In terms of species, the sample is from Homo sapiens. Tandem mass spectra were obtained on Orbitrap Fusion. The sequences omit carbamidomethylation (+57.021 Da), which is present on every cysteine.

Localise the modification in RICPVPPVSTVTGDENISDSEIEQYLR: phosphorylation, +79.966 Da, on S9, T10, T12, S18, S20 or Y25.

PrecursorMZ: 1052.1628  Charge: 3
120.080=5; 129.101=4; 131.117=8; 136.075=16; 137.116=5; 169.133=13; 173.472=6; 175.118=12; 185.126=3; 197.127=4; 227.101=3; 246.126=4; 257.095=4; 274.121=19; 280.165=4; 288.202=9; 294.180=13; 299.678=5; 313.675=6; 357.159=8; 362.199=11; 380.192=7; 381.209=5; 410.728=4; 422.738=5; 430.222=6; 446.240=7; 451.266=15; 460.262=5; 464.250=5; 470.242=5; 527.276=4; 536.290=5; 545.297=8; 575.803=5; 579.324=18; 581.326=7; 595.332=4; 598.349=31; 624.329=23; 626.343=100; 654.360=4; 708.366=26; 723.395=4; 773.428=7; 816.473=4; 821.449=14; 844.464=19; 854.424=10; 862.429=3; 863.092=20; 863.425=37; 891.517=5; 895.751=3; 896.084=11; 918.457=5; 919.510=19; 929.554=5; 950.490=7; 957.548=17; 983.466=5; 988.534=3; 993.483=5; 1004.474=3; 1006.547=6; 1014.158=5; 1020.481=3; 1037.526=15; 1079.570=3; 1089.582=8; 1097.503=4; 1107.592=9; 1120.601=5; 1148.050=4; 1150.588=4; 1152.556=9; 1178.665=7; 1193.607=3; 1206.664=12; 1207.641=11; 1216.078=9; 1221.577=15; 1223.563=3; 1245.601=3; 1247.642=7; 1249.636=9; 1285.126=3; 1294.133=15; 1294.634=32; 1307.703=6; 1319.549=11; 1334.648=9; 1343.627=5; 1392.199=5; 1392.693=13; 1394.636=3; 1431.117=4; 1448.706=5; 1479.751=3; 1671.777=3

y8 at 1037.526 and y9 at 1152.556 can be explained by S18 but not by S20. b12++ at 654.360, b12 at 1307.703 and y10 at 1319.549 can be explained by S18 but not by T12. For y4 at 579.324, y5 at 708.366 and y8 at 1037.526, S18 gives a match and placement on Y25 gives none. The modification is placed on S18, which gives RICPVPPVSTVTGDENIS(ph)DSEIEQYLR.

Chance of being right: 99%
Fragment matches:
mz,ion
136.075,Imm-Y
169.133,PV-CO internal
175.118,y1
197.127,PV internal
246.126,IC-CO internal
274.121,IC internal
288.202,y2
294.180,PVP internal
313.675,b5++
357.159,CPV internal
362.199,b6++
381.209,PPVS internal
410.728,b7++
430.222,b3
451.266,y3
460.262,b8++
470.242,ICPV internal
527.276,b4
545.297,b10-H2O++
579.324,y4
581.326,PPVSTV internal
598.349,a5
626.343,b5
654.360,b12++
708.366,y5
723.395,b6
821.449,y6
891.517,a8
919.510,b8
950.490,y7
988.534,b9-H2O
1006.547,b9
1037.526,y8
1089.582,b10-H2O
1107.592,b10
1152.556,y9
1178.665,a11
1206.664,b11
1216.078,y22-H3PO4++
1221.577,y10-H3PO4
1307.703,b12
1319.549,y10
1334.648,y11-H3PO4
1448.706,y12-H3PO4
1479.751,b14